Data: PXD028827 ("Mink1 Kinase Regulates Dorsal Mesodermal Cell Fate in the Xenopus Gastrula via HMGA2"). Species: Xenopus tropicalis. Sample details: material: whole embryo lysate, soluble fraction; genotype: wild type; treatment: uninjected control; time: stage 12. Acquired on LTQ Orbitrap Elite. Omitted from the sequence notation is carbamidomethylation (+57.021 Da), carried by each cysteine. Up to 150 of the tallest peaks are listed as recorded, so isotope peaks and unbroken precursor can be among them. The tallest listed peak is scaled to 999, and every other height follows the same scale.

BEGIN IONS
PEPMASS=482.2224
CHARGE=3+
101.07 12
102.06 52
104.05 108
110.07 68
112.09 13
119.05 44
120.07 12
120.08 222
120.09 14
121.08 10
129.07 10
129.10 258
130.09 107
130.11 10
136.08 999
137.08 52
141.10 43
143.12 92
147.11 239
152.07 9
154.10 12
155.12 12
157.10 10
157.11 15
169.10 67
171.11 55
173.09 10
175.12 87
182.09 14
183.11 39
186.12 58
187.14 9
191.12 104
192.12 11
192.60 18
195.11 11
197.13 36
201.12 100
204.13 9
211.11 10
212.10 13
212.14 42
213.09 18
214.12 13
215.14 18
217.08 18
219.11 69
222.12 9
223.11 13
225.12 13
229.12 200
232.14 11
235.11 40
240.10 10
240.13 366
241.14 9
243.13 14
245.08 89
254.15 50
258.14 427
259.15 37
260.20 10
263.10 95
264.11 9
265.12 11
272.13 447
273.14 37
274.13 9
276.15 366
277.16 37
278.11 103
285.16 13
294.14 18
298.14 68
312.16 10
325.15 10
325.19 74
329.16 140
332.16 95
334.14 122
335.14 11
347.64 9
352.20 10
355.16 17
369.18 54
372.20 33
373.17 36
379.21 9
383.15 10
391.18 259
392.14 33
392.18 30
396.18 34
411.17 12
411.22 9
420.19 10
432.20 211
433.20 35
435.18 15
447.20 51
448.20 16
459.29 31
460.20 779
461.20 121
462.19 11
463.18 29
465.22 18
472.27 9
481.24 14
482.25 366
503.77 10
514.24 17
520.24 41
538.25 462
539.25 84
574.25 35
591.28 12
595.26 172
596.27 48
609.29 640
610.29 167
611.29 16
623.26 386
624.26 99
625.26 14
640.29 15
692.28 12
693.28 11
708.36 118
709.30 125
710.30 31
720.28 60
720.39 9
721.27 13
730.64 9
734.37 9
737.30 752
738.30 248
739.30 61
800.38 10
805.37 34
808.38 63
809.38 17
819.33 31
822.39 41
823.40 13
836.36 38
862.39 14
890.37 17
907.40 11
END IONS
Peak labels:
| m/z | ion |
|---|---|
| 102.06 | imm(E) |
| 104.05 | imm(M) |
| 112.09 | imm(R-NH3) |
| 120.08 | imm(F) |
| 121.08 | imm(F) isotope |
| 129.10 | y1-H2O |
| 130.09 | y1-NH3 |
| 130.11 | y1-H2O isotope |
| 136.08 | imm(Y) |
| 137.08 | imm(Y) isotope |
| 143.12 | internal-VA-CO |
| 147.11 | y1 |
| 171.11 | internal-VA |
| 186.12 | internal-NV-CO |
| 191.12 | internal-AF-CO |
| 192.12 | internal-AF-CO isotope |
| 214.12 | internal-NV |
| 217.08 | internal-DE-CO |
| 219.11 | internal-AF |
| 235.11 | internal-FD-CO |
| 245.08 | internal-DE |
| 258.14 | y2-H2O |
| 259.15 | y2-H2O isotope |
| 263.10 | internal-FD |
| 264.11 | internal-FD isotope |
| 272.13 | b2 |
| 273.14 | b2 isotope |
| 276.15 | y2 |
| 277.16 | y2 isotope |
| 278.11 | internal-YN |
| 285.16 | internal-NVA |
| 329.16 | b3 |
| 334.14 | internal-AFD |
| 335.14 | internal-AFD isotope |
| 373.17 | y3-H2O |
| 391.18 | y3 |
| 392.14 | internal-FDE |
| 392.18 | y3 isotope |
| 432.20 | a4 |
| 433.20 | internal-VAFD |
| 460.20 | b4 |
| 461.20 | b4 isotope |
| 463.18 | internal-AFDE |
| 520.24 | y4-H2O |
| 538.25 | y4 |
| 539.25 | y4 isotope |
| 591.28 | y5-H2O |
| 595.26 | a5 |
| 596.27 | a5 isotope |
| 609.29 | y5 |
| 610.29 | y5 isotope |
| 611.29 | y5 2nd isotope |
| 623.26 | b5 |
| 624.26 | b5 isotope |
| 625.26 | b5 2nd isotope |
| 708.36 | y6 |
| 709.30 | a6 |
| 710.30 | a6 isotope |
| 737.30 | b6 |
| 738.30 | b6 isotope |
| 739.30 | b6 2nd isotope |
| 805.37 | y7-NH3 |
| 822.39 | y7 |
| 823.40 | y7 isotope |
| 907.40 | b8 |
Peptide candidates:
#1 RN(+0.98)GMYNVAFDEK 99%
Modified residues: deamidation on N2
Formula: C62H93N17O21S
Precursor error: +0.1 ppm
Bonds covered: 10 of 11
Observed mass: 1443.645 Da
Stretches of unproven order: R1-N2